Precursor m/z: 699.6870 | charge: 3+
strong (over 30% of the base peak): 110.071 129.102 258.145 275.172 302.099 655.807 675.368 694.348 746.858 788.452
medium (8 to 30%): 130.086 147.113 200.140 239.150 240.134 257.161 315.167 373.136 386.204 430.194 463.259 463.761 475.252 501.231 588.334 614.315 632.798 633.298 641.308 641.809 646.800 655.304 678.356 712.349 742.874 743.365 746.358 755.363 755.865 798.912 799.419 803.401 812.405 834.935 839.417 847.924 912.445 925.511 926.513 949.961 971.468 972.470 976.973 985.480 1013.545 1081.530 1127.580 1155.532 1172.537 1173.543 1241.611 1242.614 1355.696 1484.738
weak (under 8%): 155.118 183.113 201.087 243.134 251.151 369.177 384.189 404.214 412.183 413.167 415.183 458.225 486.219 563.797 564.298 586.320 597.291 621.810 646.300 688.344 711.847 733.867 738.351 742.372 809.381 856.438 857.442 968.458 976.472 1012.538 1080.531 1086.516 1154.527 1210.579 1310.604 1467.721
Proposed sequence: KADDAIELDNSHISIAEQK
Probability correct: 0.99
Modified residues: none | Molecular formula: C88H145N25O34 | Theoretical neutral mass: 2096.0386 Da | Explained intensity: 61% | Backbone bonds with an ion: 17 of 18 | Protein: Cytidylate kinase (cmk, A0A2M8TQ94) | Taxon: Prevotella intermedia | Precursor neutral mass: 2096.039 Da
Peak annotations: imm. H (110.071), y1-H2O (129.102), y1-NH3 (130.086), y1 (147.113), b2-NH3 (183.113), b2 (200.140), internal AE (201.087), internal IE (243.134), internal HI (251.151), y2-H2O (257.161), y2-NH3 (258.145), y2 (275.172), internal ADD (302.099), b3 (315.167), internal ADDA (373.136), y3-H2O (386.204), y3 (404.214), b4-H2O (412.183), b4-NH3 (413.167), internal DDAI (415.183), b4 (430.194), y4-NH3 (458.225), y8^2 (463.259), y4 (475.252), b5 (501.231), y10^2 (563.797), y10^2 M+1 (564.298), a6 (586.320), y5 (588.334), b6-NH3 (597.291), b6 (614.315), b12-H2O^2 (646.300), b12^2 (655.304), y6 (675.368), b13^2 (711.847), y13-NH3^2 (733.867), y13^2 (742.372), b7 (743.365), b14-H2O^2 (746.358), b14^2 (755.363), y7 (788.452), y14^2 (798.912), y14^2 M+1 (799.419), b8-NH3 (839.417), b8 (856.438), b8 M+1 (857.442), y8 (925.511), b9 (971.468), b9 M+1 (972.470), y18-NH3^2 (976.472), y18-NH3^2 M+1 (976.973), y9 (1012.538), y9 M+1 (1013.545), b11-H2O (1154.527), b11 (1172.537), y11 (1241.611)

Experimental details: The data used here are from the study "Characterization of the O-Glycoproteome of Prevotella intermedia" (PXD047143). Source organism: Prevotella intermedia ATCC 25611 = DSM 20706. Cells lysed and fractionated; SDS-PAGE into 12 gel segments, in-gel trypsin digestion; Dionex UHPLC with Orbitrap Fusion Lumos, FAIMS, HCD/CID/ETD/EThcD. Sample conditions: strain: ATCC 25611. Protease used: trypsin. Run on Orbitrap Fusion Lumos, fragmented with HCD.